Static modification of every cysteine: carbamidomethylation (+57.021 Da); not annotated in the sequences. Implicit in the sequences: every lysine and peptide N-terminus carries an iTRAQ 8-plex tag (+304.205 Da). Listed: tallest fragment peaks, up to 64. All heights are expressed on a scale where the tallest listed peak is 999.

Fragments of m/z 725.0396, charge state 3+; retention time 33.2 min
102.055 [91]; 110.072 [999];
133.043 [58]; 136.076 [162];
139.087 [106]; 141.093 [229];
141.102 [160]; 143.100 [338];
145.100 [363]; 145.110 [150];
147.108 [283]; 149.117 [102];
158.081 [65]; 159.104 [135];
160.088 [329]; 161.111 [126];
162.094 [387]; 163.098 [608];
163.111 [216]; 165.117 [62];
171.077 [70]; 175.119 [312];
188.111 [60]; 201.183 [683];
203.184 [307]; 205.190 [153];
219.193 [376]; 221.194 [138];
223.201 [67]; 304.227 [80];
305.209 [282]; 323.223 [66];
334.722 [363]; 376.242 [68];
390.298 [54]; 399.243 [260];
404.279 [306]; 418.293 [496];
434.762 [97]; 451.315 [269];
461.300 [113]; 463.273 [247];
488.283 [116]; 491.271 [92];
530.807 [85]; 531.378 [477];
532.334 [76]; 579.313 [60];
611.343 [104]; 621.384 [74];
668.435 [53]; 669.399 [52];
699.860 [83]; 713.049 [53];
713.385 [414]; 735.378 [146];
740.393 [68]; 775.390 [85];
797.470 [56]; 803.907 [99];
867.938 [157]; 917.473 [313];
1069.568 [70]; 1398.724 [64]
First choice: IIHEAGYSEEECK [0.99]
Mods: only the fixed ones
Calculated mass: 2172.0982 Da
Cleavages seen: 9 of 12
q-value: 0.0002
Protein's organism: Homo sapiens
What each peak is: 451.315 y1; 611.343 y2; 740.393 y3; 418.293 b1; 531.378 b2; 668.435 b3; 334.722 b3++; 797.470 b4; 399.243 b4++; 434.762 b5++; 463.273 b6++; 579.313 b8-H2O++; 390.298 a1; 102.055 Imm-E; 110.072 Imm-H; 133.043 Imm-C(cam); 136.076 Imm-Y; 305.209 intact tag

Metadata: The sample analysed here came from Homo sapiens. Experimental condition: material: uterosacral ligament connective tissue. The sample was digested using trypsin. The peptides were measured on Q Exactive.